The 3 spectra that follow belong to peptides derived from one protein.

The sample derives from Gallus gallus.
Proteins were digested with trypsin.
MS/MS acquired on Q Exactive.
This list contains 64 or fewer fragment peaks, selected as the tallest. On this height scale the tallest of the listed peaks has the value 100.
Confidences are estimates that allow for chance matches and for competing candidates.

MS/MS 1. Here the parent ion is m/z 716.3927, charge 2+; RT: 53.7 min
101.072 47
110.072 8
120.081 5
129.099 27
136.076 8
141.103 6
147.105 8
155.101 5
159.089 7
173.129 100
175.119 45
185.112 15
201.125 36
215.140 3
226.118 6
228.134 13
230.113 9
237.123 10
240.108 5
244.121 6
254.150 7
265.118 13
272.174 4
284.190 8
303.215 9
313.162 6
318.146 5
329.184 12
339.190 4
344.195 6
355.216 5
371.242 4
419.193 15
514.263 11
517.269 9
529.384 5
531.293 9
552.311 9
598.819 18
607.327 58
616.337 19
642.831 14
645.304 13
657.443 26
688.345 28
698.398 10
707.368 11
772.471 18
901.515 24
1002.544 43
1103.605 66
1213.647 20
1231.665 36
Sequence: TVQTTEDQILKR
Estimated confidence: 99%
Alternatives: nothing close
Assignments: {"Imm-Q": 101.072, "a2": 173.129, "y1": 175.119, "b2": 201.125, "internal VQ": 228.134, "internal QT": 230.113, "y2": 303.215, "b3": 329.184, "y4": 529.384, "y9^2": 552.311, "y10-18^2": 607.327, "y10^2": 616.337, "y5": 657.443, "y6": 772.471, "y7": 901.515, "y8": 1002.544, "y9": 1103.605, "y10-18": 1213.647, "y10": 1231.665}

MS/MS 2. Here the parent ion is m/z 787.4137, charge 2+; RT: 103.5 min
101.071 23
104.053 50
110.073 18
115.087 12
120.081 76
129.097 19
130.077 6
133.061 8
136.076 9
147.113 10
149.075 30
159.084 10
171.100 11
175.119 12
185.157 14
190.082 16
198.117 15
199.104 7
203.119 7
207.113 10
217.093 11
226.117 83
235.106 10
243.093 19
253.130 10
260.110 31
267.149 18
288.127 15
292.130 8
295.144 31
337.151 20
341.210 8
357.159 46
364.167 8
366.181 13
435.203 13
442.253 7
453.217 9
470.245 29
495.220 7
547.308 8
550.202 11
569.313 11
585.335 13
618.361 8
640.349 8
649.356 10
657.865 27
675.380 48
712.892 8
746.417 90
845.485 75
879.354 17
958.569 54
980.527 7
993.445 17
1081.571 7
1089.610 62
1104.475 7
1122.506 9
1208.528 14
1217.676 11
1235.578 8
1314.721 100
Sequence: MQPQMLVAGATSIAR
Estimated confidence: 99%
Alternatives: nothing close
Assignments: {"Imm-Q": 101.071, "Imm-M": 104.053, "y1": 175.119, "internal QP": 226.117, "b2": 260.110, "b3": 357.159, "internal PQML": 470.245, "internal PQMLV": 569.313, "y6": 618.361, "internal PQMLVA": 640.349, "y13-17^2": 649.356, "y13^2": 657.865, "y7": 675.380, "y14-18^2": 712.892, "y8": 746.417, "y9": 845.485, "y10": 958.569, "y11": 1089.610, "y12": 1217.676, "y13": 1314.721}

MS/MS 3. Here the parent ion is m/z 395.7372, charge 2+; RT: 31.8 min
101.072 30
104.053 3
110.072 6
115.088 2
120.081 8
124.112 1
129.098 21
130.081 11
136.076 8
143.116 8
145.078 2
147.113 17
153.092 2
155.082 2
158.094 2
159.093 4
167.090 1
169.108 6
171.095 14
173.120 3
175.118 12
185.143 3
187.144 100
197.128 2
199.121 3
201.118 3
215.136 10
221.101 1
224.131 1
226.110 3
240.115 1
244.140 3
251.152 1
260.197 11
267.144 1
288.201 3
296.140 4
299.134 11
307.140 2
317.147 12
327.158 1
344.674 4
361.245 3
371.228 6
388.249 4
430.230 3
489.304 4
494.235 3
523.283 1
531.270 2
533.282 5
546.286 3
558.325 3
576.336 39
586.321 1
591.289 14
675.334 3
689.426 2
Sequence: TISTQLK
Estimated confidence: 99%
Alternatives: nothing close
Assignments: {"Imm-Q": 101.072, "y1": 147.113, "a2": 187.144, "b2-18": 197.128, "b2": 215.136, "y2": 260.197, "internal STQ-18": 299.134, "internal STQ": 317.147, "y3-17": 371.228, "y3": 388.249, "internal ISTQ": 430.230, "y4": 489.304, "b5": 531.270, "y5-18": 558.325, "y5": 576.336, "y6": 689.426}

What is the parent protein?
Vinculin (VCL, P12003).

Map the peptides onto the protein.
TVQTTEDQILKR (61-72), MQPQMLVAGATSIAR (744-758), TISTQLK (1059-1065).

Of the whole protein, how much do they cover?
34 of 1135 residues covered (3%).